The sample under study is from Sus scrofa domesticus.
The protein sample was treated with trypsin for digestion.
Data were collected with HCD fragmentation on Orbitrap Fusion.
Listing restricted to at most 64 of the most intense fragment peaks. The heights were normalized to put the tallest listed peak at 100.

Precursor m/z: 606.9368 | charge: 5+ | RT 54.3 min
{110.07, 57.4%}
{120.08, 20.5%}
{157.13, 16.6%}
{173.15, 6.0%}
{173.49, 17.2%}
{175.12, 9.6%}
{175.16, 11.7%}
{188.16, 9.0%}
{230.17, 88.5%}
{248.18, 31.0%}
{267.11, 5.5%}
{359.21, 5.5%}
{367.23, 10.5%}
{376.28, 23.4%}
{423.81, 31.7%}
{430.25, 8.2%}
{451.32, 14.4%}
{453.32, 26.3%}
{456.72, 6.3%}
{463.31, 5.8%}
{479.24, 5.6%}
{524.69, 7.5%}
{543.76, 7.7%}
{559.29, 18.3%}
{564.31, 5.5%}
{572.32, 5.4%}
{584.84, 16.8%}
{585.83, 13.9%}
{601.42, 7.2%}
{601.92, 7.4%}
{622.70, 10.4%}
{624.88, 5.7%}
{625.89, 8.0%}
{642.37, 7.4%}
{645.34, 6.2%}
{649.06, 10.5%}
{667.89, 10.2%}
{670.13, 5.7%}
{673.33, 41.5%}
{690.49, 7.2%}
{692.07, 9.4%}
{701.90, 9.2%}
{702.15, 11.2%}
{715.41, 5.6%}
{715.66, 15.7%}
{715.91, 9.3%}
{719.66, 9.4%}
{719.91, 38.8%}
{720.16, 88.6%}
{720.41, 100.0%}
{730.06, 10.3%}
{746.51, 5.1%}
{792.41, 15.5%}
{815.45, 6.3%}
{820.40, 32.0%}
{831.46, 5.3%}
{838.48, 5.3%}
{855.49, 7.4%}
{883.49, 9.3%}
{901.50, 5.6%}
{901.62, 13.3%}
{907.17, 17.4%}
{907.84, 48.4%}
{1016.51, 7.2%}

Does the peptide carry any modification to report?
Reportable modification: yes; a TMT 6/10/11-plex tag on the N-terminus, a TMT 6/10/11-plex tag on K14, a TMT 6/10/11-plex tag on K17 and a TMT 6/10/11-plex tag on K18.

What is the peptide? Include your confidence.
[TMT6plex]-EAENFHEEEDVDVK[TMT6plex]PAK[TMT6plex]K[TMT6plex] - very strong

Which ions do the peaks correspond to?
230.17: tag ion, 110.07: imm. H, 673.33: b4, 820.40: b5, 453.32: y6^3, 376.28: y1, 120.08: imm. F, 559.29: b3, 792.41: a5, 451.32: y4^2, 901.62: y4, 649.06: y11^3, 692.07: y12^3, 430.25: b2, 543.76: b7^2, 524.69: y8^3, 645.34: a4, 479.24: b6^2, 359.21: b1